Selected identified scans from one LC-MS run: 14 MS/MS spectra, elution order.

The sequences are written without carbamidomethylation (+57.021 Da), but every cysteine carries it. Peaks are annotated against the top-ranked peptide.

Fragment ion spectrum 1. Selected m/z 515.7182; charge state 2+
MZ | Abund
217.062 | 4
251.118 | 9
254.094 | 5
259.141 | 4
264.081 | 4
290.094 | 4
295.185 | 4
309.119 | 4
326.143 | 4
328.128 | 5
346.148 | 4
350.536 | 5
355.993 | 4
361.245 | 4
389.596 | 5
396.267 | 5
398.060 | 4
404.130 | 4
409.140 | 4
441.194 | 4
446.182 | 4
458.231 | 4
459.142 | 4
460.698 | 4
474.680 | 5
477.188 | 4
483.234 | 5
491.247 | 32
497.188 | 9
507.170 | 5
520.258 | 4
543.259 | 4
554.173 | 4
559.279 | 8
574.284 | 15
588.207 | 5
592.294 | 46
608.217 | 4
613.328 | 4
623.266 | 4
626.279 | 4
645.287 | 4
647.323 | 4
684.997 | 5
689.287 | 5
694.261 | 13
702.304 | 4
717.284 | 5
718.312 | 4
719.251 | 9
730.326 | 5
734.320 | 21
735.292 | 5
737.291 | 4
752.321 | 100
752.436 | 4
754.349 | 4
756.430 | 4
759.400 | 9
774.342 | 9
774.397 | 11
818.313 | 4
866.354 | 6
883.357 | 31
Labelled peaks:
491.247,y(5)
592.294,y(6) +T
752.321,y(7) +C
883.357,y(8) +M
574.284,y(6)-H2O
734.320,y(7)-H2O
735.292,y(7)-NH3
866.354,y(8)-NH3
251.118,a(2)
Suggested sequence: FMCTGGTEK - high
Modified residues: only the fixed ones
Monoisotopic mass: 1029.4260 Da

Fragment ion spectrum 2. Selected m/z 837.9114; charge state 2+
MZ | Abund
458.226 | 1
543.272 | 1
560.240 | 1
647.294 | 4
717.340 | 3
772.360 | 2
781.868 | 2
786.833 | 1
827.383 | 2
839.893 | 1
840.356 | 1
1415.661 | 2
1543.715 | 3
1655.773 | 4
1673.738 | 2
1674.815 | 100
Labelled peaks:
647.294,y(6)
717.340,y(13)^2
458.226,b(4)
543.272,b(10)^2
1415.661,y(13)-H2O
1543.715,y(14)-H2O
772.360,y(14)-H2O^2
1674.815,precursor
Suggested sequence: IQSEVDKEVGEGEQK - fairly high
Modified residues: none
Monoisotopic mass: 1673.8108 Da

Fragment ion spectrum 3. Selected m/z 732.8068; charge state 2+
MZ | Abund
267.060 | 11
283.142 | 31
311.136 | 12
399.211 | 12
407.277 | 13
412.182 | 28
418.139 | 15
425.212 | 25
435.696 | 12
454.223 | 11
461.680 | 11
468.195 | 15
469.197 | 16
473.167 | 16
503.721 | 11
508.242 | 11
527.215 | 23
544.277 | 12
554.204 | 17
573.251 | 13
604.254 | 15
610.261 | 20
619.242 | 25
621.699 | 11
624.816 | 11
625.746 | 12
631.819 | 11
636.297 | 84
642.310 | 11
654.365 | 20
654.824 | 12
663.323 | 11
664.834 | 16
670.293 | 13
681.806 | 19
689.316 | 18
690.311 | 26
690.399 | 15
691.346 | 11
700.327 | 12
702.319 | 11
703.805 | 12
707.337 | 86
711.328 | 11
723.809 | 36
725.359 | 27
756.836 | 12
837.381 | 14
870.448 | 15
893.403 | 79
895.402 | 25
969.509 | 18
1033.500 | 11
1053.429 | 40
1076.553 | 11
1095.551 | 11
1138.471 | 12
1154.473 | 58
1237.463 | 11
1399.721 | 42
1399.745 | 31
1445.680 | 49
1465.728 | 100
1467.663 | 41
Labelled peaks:
636.297,y(5)
707.337,y(6) +A
893.403,y(8) +GE
1053.429,y(9) +C
527.215,y(9)^2
1154.473,y(10) +T
311.136,b(2) +FY
412.182,b(3) +T
689.316,y(6)-H2O
690.311,y(6)-NH3
554.204,b(4)-H2O
283.142,a(2)
723.809,precursor-H2O^2
418.139,int. CGEA
Suggested sequence: FYTCGEAPNYDK - fairly high
Modified residues: only the fixed ones
Monoisotopic mass: 1463.6027 Da

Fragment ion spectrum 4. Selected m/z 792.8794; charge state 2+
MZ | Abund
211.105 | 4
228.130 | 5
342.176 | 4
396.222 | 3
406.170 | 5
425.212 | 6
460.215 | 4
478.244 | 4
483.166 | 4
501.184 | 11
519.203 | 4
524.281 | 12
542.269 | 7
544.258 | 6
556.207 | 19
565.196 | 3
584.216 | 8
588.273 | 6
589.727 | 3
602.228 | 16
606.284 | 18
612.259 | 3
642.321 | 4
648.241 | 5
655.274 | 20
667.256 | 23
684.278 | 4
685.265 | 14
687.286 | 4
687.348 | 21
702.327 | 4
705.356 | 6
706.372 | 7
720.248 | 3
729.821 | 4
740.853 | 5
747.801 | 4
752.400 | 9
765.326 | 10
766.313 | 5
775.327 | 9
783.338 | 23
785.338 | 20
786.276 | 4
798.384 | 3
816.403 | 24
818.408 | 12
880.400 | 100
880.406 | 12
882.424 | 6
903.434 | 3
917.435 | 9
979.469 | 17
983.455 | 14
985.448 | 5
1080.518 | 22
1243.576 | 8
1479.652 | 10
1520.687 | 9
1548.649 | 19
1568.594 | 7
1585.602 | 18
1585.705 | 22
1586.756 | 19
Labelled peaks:
684.278,y(6)
783.338,y(7) +V
880.400,y(8) +P
979.469,y(9) +V
1080.518,y(10) +T
1243.576,y(11) +Y
342.176,b(4)
606.284,b(6) +YT
705.356,b(7) +V
406.170,y(3)-NH3
667.256,y(6)-NH3
765.326,y(7)-H2O
766.313,y(7)-NH3
816.403,y(8)-CH4SO
588.273,b(6)-H2O
687.348,b(7)-H2O
Suggested sequence: GGQVYTVPVGGM[+15.9949]M[+15.9949]TR - fairly high
Modified residues: oxidation on M12 and oxidation on M13
Monoisotopic mass: 1583.7436 Da

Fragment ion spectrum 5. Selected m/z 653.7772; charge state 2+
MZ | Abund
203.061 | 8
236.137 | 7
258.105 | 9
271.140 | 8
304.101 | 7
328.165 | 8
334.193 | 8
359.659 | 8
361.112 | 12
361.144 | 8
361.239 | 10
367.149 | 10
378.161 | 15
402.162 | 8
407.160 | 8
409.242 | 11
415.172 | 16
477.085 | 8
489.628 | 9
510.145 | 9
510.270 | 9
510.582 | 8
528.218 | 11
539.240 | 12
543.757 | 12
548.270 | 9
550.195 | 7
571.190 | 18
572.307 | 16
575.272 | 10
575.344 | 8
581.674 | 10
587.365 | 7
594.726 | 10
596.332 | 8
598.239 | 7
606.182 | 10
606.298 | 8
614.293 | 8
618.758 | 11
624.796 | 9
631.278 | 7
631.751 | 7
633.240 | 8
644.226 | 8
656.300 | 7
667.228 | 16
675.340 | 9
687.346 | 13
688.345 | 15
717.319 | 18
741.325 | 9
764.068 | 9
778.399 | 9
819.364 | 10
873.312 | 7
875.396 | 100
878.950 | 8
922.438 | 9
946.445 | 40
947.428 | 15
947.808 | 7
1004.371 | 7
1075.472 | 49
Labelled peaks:
409.242,y(3) +VYK
572.307,y(4) +Y
687.346,y(5) +D
875.396,y(7) +GM
946.445,y(8) +A
1075.472,y(9) +E
361.112,b(3) +ACE
Suggested sequence: ACEAGMDYVYK - high
Modified residues: only the fixed ones
Monoisotopic mass: 1305.5370 Da

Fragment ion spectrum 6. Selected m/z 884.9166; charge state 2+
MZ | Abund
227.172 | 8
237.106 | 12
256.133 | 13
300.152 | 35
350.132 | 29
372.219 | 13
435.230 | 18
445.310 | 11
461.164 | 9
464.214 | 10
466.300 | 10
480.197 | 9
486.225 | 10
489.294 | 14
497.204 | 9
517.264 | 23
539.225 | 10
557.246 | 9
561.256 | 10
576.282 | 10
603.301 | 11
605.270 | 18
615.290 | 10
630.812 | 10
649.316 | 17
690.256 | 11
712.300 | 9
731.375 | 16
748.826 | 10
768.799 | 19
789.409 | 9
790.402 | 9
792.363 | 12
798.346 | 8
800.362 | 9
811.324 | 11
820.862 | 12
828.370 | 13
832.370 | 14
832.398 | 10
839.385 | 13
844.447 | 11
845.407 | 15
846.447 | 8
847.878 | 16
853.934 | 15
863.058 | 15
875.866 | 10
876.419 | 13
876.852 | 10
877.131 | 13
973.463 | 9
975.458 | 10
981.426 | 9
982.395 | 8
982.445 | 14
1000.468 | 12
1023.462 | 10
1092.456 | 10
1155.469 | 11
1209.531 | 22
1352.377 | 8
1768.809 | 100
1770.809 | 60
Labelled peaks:
603.301,y(5)
731.375,y(6) +Q
845.407,y(8) +GG
973.463,y(9) +Q
828.370,y(15)^2
300.152,b(3) +IGE
649.316,b(6) +YVS
981.426,b(9) +M[+15.9949]QG
1768.809,precursor
Suggested sequence: IGEYVSM[+15.9949]QGGQDLAER - fairly high
Modified residues: oxidation on M7
Monoisotopic mass: 1767.8098 Da

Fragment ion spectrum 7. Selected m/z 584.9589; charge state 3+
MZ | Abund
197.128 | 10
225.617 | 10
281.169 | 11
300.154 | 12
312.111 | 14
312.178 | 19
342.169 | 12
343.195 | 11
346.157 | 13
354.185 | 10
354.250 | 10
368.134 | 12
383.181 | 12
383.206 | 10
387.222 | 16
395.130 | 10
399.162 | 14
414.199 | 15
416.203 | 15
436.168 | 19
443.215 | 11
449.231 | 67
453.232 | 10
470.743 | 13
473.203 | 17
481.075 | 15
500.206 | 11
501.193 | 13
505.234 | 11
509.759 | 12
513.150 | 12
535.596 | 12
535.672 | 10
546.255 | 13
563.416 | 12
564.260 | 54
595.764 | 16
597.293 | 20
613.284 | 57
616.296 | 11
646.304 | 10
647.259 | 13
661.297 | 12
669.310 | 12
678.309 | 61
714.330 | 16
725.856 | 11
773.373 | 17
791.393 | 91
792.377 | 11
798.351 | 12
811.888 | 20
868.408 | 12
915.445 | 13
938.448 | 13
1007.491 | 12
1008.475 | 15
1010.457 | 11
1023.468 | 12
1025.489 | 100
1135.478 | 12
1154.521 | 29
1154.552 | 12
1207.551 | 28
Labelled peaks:
312.178,y(2) +HR
449.231,y(3) +H
564.260,y(4) +D
678.309,y(5) +N
791.393,y(6) +I
938.448,y(7) +F
1025.489,y(8) +S
1154.521,y(9) +E
613.284,y(10)^2 +A
546.255,y(4)-H2O
773.373,y(6)-H2O
1007.491,y(8)-H2O
1008.475,y(8)-NH3
1207.551,y(10)-H2O
669.310,y(11)-NH3^2
811.888,y(14)-NH3^2
Suggested sequence: IATLEAESFINDHHR - high
Modified residues: none
Monoisotopic mass: 1751.8591 Da

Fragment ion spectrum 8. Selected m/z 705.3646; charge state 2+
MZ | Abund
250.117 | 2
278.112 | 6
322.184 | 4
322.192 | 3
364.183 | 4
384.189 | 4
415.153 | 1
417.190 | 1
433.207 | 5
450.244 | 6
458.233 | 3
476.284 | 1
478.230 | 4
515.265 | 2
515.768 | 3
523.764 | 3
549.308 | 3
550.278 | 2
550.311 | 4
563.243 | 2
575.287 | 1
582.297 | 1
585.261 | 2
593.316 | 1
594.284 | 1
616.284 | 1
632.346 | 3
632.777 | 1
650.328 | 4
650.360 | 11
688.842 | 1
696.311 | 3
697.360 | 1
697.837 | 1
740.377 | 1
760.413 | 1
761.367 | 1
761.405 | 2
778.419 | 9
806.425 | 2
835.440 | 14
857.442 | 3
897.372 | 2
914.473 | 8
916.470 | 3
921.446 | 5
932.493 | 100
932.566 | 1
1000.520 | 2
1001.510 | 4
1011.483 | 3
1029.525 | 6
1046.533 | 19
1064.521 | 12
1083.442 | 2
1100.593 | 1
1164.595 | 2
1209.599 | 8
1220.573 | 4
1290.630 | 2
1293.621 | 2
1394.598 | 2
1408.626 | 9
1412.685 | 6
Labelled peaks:
322.184,y(2) +FR
450.244,y(3) +Q
549.308,y(4) +V
650.360,y(5) +T
778.419,y(6) +Q
835.440,y(7) +G
932.493,y(8) +P
1046.533,y(9) +N
1209.599,y(10) +Y
364.183,b(3) +SIY
478.230,b(4) +N
575.287,b(5) +P
632.346,y(5)-H2O
760.413,y(6)-H2O
914.473,y(8)-H2O
458.233,y(8)-NH3^2
250.117,int. YN-CO
278.112,int. YN
384.189,int. PGQT
Suggested sequence: SIYNPGQTVQFR - high
Modified residues: none
Monoisotopic mass: 1408.7099 Da

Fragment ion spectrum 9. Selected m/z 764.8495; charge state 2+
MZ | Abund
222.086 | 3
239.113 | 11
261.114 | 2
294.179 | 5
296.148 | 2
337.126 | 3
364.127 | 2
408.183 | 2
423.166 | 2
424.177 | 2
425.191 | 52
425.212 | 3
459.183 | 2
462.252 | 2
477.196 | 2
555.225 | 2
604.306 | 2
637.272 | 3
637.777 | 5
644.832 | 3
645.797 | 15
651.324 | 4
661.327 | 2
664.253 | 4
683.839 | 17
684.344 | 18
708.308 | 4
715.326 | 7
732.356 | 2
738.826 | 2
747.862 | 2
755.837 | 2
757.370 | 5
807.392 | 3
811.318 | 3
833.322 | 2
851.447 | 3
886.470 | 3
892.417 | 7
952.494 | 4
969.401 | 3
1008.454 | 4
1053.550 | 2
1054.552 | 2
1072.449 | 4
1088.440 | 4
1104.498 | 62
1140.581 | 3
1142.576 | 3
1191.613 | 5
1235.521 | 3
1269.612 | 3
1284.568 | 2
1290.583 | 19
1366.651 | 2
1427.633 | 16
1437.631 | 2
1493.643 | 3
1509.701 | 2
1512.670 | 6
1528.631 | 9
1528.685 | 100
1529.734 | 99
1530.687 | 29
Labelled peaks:
294.179,y(2) +FK
604.306,y(4) +YF
892.417,y(7) +SSN
1104.498,y(9) +PD
1290.583,y(10) +W
645.797,y(10)^2
1427.633,y(11) +H
239.113,b(2) +TH
425.191,b(3) +W
637.272,b(5) +PD
1088.440,b(9)
1235.521,b(10) +F
755.837,precursor-H2O^2
1528.685,precursor
664.253,int. PDSSNY
Suggested sequence: THWPDSSNYFFK - high
Modified residues: none
Monoisotopic mass: 1527.6783 Da
Probably mixed in: YPESTTSLEFEVK/2 at m/z 765.37, with b(4) 477.196, y(7) 851.447, y(8) 952.494, b(9) 1008.454, y(10) 1140.581, y(11) 1269.612

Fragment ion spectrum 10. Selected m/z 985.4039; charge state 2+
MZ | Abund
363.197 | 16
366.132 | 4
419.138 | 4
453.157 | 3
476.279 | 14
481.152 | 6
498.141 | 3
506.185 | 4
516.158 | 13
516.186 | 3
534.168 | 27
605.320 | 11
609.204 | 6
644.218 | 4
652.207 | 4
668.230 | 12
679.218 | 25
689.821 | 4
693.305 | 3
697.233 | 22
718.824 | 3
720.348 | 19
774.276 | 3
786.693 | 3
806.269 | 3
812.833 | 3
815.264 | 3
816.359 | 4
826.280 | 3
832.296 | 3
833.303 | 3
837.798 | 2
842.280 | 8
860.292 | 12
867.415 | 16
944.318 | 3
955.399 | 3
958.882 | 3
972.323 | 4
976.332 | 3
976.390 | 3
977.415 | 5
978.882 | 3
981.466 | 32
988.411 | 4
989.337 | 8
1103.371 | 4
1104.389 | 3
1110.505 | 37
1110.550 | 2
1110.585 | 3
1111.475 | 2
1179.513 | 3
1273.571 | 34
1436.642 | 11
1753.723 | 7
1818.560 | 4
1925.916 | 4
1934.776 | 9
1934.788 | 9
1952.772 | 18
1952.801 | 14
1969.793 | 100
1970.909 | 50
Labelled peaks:
363.197,y(3) +TSR
476.279,y(4) +I
605.320,y(5) +E
720.348,y(6) +D
867.415,y(7) +F
981.466,y(8) +N
1110.505,y(9) +E
1273.571,y(10) +Y
1436.642,y(11) +Y
718.824,y(11)^2
1753.723,y(14) +DSD
419.138,b(4)
534.168,b(5) +D
697.233,b(6) +Y
860.292,b(7) +Y
989.337,b(8) +E
1103.371,b(9) +N
516.158,b(5)-H2O
679.218,b(6)-H2O
842.280,b(7)-H2O
832.296,a(7)
976.390,precursor-H2O^2
1969.793,precursor
366.132,int. SDY
506.185,int. ENFD
Suggested sequence: SEDSDYYENFDEITSR - high
Modified residues: none
Monoisotopic mass: 1968.7861 Da

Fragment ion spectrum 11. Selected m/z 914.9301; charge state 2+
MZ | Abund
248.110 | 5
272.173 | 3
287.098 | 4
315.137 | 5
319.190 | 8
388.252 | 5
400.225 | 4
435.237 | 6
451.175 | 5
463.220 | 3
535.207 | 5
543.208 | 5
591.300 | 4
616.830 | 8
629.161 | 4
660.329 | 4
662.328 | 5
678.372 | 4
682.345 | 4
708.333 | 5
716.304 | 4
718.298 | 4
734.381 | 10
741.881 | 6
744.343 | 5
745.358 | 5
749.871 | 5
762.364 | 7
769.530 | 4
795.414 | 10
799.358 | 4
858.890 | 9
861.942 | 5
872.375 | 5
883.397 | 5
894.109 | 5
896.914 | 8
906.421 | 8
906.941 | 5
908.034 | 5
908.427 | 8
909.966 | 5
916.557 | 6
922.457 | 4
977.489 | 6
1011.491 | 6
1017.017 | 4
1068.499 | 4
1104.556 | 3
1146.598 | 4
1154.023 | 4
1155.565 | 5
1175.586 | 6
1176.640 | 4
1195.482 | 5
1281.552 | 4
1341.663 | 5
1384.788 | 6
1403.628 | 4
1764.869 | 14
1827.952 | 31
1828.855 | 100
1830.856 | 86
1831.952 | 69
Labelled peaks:
272.173,y(2) +PR
435.237,y(3) +Y
734.381,y(6) +GEI
762.364,b(7)
1281.552,b(11)
1104.556,y(9)-CH4SO
1175.586,y(10)-CH4SO
906.421,precursor-NH3^2
1828.855,precursor
Suggested sequence: LPESYATWM[+15.9949]GEIYPR - fairly high
Modified residues: oxidation on M9
Monoisotopic mass: 1827.8502 Da

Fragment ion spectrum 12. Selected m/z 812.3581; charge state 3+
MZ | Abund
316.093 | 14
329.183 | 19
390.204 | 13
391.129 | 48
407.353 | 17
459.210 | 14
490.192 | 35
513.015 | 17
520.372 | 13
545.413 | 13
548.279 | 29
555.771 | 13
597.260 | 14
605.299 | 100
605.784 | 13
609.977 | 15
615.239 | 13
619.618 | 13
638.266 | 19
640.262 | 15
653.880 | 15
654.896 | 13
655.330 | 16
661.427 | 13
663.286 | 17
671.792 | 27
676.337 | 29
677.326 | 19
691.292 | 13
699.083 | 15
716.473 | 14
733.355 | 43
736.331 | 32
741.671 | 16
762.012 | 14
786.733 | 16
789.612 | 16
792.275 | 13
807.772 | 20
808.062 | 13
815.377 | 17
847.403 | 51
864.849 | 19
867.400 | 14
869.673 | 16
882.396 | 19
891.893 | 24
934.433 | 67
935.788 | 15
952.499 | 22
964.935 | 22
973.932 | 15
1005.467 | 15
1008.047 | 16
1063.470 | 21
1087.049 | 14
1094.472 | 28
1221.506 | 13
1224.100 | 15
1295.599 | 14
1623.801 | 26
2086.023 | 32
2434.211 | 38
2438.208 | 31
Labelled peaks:
390.204,y(3) +NTR
548.279,y(5) +GT
605.299,y(6) +G
676.337,y(7) +A
733.355,y(8) +G
847.403,y(9) +N
934.433,y(10) +S
1063.470,y(11) +E
605.784,y(12)^2 +F
391.129,b(4)
490.192,b(5) +V
1094.472,b(11)
459.210,y(10)-NH3^2
597.260,y(12)-NH3^2
964.935,y(19)-NH3^2
316.093,b(3)-H2O
Suggested sequence: DSMGVFTDAGLMFESNGAGGTNTR - high
Modified residues: none
Monoisotopic mass: 2434.0529 Da

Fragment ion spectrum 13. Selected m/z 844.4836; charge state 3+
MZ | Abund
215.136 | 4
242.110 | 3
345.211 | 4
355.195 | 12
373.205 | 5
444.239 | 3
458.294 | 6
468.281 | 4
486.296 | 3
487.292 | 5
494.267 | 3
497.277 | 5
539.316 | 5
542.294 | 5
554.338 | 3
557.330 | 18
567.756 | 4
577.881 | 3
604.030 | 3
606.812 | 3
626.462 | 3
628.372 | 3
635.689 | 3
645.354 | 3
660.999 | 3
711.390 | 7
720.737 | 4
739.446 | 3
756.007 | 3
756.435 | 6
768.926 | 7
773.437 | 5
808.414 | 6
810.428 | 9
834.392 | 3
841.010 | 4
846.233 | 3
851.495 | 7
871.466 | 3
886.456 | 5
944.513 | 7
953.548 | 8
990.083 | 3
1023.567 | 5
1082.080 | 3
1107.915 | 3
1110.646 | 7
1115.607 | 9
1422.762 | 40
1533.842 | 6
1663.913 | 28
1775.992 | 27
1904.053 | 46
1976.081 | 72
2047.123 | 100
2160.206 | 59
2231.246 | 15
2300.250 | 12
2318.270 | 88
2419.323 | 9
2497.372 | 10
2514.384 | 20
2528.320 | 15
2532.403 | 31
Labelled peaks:
711.390,y(13)^2
1775.992,y(16) +LQI
1904.053,y(17) +Q
1023.567,y(19)^2 +AA
215.136,b(2) +LT
373.205,b(4) +SA
486.296,b(5) +L
557.330,b(6) +A
628.372,b(7) +A
756.435,b(8) +Q
1110.646,b(11) +LQI
2300.250,y(22)-NH3
355.195,b(4)-H2O
468.281,b(5)-H2O
539.316,b(6)-H2O
851.495,b(9)-H2O
345.211,a(4)
458.294,a(5)
Suggested sequence: LTSALAAQLQIPIKFEYANGVVGK - fairly high
Modified residues: none
Monoisotopic mass: 2530.4159 Da

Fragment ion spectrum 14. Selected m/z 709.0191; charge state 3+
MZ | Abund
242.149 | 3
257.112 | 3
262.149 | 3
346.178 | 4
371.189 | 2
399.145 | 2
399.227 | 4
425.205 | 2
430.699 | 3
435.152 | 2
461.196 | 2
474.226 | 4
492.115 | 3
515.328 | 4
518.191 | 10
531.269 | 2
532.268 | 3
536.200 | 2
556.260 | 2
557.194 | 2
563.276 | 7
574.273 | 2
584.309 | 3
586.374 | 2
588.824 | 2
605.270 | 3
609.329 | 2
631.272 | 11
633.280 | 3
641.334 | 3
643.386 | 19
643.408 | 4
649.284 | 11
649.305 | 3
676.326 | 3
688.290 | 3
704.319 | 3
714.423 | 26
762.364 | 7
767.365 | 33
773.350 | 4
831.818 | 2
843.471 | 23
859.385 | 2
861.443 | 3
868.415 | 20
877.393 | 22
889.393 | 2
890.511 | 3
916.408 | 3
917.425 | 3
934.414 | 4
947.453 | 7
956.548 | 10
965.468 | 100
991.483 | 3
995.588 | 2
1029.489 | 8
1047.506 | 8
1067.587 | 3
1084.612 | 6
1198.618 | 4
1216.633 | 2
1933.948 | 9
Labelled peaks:
262.149,y(2) +SR
563.276,y(5) +SVD
767.365,y(7) +GF
868.415,y(8) +T
965.468,y(9) +P
435.152,b(4)
536.200,b(5) +T
649.284,b(6) +I
762.364,b(7) +L
877.393,b(8) +D
1047.506,b(10) +IG
947.453,y(9)-H2O
474.226,y(9)-H2O^2
531.269,y(10)-NH3^2
518.191,b(5)-H2O
631.272,b(6)-H2O
859.385,b(8)-H2O
1029.489,b(10)-H2O
Suggested sequence: DATM[+15.9949]TILDIGIPTGFSVDSR - high
Modified residues: oxidation on M4
Monoisotopic mass: 2124.0409 Da
Probably mixed in: EAMQLEAGAGVAIR/2 at m/z 708.37, with y(5) 515.328, y(7) 643.386, y(8) 714.423, b(7) 773.350, y(9) 843.471, y(10) 956.548, y(11) 1084.612

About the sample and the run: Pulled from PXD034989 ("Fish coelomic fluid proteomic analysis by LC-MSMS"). Enzymatic digestion was performed using trypsin. Instrument for these spectra: timsTOF Pro.